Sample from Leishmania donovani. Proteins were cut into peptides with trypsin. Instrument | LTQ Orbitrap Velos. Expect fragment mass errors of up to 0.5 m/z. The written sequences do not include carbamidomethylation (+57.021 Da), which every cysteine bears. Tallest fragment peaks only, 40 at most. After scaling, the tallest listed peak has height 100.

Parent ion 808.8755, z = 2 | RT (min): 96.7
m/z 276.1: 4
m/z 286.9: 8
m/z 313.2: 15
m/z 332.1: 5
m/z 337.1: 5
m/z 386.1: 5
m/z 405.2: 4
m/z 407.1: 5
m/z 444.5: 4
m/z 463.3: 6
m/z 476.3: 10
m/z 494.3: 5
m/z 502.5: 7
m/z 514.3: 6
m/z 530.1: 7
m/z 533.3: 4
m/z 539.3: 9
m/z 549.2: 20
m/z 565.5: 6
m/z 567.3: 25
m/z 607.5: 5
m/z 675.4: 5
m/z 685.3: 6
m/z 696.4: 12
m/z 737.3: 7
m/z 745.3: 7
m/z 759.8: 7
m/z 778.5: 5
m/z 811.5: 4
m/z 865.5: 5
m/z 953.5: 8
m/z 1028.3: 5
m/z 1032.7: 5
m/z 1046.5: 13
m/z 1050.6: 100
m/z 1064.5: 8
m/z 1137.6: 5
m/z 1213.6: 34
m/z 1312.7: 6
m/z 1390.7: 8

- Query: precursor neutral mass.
  Multiplying (m/z − 1.00728) by 2 gives a neutral mass of 1615.736 Da.

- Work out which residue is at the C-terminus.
  R = arginine.

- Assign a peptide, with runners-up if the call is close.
  GSCVYPAADYATSVR, almost certain, 99%

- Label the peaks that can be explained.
  386.1 → b4-H2O
533.3 → y5
539.3 → a5
549.2 → b5-H2O
567.3 → b5
607.5 → y11^2
696.4 → y6
778.5 → a8
811.5 → y7
865.5 → y8-NH3
953.5 → y9
1032.7 → y10-H2O
1050.6 → y10
1137.6 → b11-H2O
1213.6 → y11
1312.7 → y12

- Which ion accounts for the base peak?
  Identity of m/z 1050.6: y10 - the last 10 residues (PAADYATSVR), charge 1+.

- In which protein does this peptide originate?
  Hypothetical_protein (CGC20_17715, A0A504XR14), residues 93 to 107; number of other genes with the same peptide: 2.